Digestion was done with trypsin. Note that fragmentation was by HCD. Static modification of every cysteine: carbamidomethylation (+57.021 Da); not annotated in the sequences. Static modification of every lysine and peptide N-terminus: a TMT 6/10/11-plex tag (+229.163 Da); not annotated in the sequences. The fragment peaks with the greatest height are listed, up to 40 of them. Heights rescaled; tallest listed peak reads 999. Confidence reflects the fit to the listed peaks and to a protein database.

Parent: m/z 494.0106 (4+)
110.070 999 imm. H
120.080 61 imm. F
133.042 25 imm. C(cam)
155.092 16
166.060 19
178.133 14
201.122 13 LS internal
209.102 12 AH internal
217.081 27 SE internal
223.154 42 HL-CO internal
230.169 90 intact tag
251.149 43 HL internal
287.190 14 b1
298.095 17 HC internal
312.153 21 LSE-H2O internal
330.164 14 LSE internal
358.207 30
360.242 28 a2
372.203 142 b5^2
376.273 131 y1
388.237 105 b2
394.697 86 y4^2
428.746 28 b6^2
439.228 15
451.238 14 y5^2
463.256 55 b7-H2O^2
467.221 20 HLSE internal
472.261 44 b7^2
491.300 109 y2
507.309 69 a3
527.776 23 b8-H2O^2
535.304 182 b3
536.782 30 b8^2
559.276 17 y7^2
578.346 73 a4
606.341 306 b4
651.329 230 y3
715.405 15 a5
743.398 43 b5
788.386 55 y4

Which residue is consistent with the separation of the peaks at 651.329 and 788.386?
The spacing comes out at 137.057. That corresponds to histidine (H), residue mass 137.059.

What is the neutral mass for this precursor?
1972.013 Da = 4 × (m/z − 1.00728).

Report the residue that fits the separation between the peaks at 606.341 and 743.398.
That is a gap of 137.057, so it matches histidine (H) (residue mass 137.059).

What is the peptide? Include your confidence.
GTFAHLSELHCDK
Probability: 99%